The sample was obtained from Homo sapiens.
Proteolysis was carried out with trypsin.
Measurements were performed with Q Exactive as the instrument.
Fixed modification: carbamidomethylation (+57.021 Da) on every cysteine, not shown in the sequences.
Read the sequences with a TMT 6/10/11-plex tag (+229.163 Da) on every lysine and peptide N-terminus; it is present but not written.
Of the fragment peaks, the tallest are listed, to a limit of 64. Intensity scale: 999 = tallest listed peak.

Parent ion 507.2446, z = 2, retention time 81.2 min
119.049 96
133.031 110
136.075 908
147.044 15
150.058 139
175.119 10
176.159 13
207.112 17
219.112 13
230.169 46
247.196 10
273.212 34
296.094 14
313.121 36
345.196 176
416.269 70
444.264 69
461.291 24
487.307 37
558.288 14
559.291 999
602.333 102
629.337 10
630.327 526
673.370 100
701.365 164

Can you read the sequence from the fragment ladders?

The precursor is at m/z 507.2446, its charge is 2+, and its neutral mass is 1012.475 Da.

Stepping through the b ions from the N-terminus, beginning from a proton (1.007):
b1 345.196: +344.189 = D with the terminal +229.16
b2 444.264: +99.068 = V
b3 559.291: +115.027 = D
b4 630.327: +71.036 = A
b5 701.365: +71.038 = A
From: last b ion; to: whole peptide (MH+ - H2O); difference: 294.11 = a gap (could be F + M(+15.99), or M + Y, in either order)

Together the steps give DVDAA[294.11], with each open stretch written as its mass.

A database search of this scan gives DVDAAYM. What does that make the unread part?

294.11: YM, 294.104 by calculation
Its calculated mass is 1012.474 Da, and the precursor gives 1012.475.

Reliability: secure
Peak assignments:
150.058  y1
313.121  y2
345.196  b1
444.264  b2
559.291  b3
630.327  b4
701.365  b5
416.269  a2
602.333  a4
673.370  a5
136.075  immonium Y
230.169  tag ion